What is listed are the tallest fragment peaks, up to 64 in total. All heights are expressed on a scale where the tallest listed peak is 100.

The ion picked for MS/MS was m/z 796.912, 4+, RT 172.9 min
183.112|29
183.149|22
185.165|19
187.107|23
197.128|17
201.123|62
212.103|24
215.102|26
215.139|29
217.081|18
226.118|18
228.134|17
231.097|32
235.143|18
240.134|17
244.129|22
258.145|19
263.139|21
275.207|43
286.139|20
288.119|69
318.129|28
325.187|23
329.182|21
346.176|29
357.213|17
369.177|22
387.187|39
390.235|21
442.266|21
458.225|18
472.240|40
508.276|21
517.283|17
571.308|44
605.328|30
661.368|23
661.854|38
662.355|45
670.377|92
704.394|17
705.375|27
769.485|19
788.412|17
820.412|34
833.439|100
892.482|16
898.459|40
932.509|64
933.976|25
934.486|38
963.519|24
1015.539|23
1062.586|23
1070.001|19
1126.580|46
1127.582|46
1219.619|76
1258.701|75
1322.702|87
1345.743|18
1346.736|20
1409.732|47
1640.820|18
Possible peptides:
1. DLKDVVYVTADVAGVTESPVYAM(ox)LELDKK - 0.98
Molecular formula: C142H230N32O48S
Bonds covered: 18 of 28
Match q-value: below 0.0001
From protein: AcrB/AcrD/AcrF family protein (CT2047, Q8KAV4)
Position in protein: 840-868
Species: Chlorobaculum tepidum
Measured neutral mass: 3183.619 Da
Peak identities: {"187.107": "y3-NH3^2", "197.128": "internal PV", "201.123": "a2", "215.102": "internal DV", "217.081": "internal ES", "228.134": "internal VAG", "231.097": "internal TE", "235.143": "internal VY-CO", "240.134": "internal GVT-H2O", "244.129": "internal KD", "258.145": "internal GVT", "263.139": "internal VY", "275.207": "y2", "286.139": "internal ADV", "288.119": "internal TAD", "318.129": "internal TES", "329.182": "internal AGVT", "357.213": "b3", "387.187": "internal VTAD", "390.235": "y3", "442.266": "internal KDVV", "472.240": "b4", "508.276": "b9-H2O^2", "517.283": "b9^2", "571.308": "b5", "661.854": "y11^2", "662.355": "y11^2+i", "670.377": "b6", "705.375": "y12^2", "788.412": "y14-CH4SO^2", "820.412": "y14^2", "833.439": "b7", "892.482": "y7", "898.459": "y16^2", "932.509": "b8", "933.976": "y17^2", "934.486": "y17^2+i", "963.519": "y8", "1015.539": "b9-H2O", "1062.586": "y9-CH4SO", "1126.580": "y9", "1127.582": "y9+i", "1219.619": "b11", "1258.701": "y11-CH4SO", "1322.702": "y11", "1345.743": "y12-CH4SO", "1346.736": "y12-CH4SO+i", "1409.732": "y12"}

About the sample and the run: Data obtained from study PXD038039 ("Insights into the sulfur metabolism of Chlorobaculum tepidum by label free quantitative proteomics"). The sample was obtained from Chlorobaculum tepidum TLS. Sample details: material: whole cell lysate; time: 20 hours post incubation. The protease here was trypsin. Note that fragmentation was by HCD.